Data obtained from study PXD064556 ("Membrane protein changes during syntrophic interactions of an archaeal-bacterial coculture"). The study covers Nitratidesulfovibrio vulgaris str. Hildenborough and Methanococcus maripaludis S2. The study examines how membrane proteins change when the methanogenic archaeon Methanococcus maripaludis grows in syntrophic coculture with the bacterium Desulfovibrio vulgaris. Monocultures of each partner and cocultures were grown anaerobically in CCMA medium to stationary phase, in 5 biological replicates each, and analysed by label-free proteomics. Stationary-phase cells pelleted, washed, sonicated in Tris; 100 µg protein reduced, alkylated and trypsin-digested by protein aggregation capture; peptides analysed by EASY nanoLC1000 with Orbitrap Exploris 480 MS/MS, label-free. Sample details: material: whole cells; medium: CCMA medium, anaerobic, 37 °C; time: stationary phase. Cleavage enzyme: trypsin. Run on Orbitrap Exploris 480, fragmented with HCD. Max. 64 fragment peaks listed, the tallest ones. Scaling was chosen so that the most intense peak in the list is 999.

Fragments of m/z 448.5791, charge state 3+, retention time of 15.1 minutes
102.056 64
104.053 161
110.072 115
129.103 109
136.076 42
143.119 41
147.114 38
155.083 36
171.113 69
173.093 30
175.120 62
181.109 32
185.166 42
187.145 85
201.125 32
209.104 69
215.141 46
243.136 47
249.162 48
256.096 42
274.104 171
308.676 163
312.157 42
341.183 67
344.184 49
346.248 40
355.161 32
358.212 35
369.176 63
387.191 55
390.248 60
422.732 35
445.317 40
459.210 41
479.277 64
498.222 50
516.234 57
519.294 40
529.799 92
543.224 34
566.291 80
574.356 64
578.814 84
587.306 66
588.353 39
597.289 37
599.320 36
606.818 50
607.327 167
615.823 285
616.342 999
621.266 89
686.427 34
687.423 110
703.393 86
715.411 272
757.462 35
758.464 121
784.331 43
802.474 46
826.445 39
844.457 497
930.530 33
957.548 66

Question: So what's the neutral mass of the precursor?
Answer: 1342.715 Da = 3 × (m/z − 1.00728).

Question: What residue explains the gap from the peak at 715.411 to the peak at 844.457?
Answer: Difference 129.046, in line with glutamate (E) (residue mass 129.043).

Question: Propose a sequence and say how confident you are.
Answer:
  IGDTIEVPEKSR (99%)

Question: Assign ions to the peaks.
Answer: 616.342 [y5+], 844.457 [y7+], 615.823 [y11++], 715.411 [y6+], 274.104 [int. GDT], 308.676 [y5++], 529.799 [y9++], 187.145 [int. TI-CO], 171.113 [b2+], 957.548 [y8+], 587.306 [y10++], 479.277 [y8++], 102.056 [immonium E], 369.176 [b4-H2O+], 175.120 [y1+], 390.248 [y3+], 387.191 [b4+], 606.818 [y11-H2O++], 344.184 [int. TIE], 243.136 [int. IE], 215.141 [int. TI], 256.096 [int. GDT-H2O], 459.210 [int. DTIE], 143.119 [a2+], 519.294 [y4+], 826.445 [y7-H2O+], 599.320 [y5-NH3+], 422.732 [y7++], 358.212 [y6++]
Probable second peptide in the scan: MGPEQVEEVAKK (3+), giving 147.114 [y1+], 346.248 [y3+], 445.317 [y4+], 543.224 [b5+], 574.356 [y5+], 802.474 [y7+], 930.530 [y8+]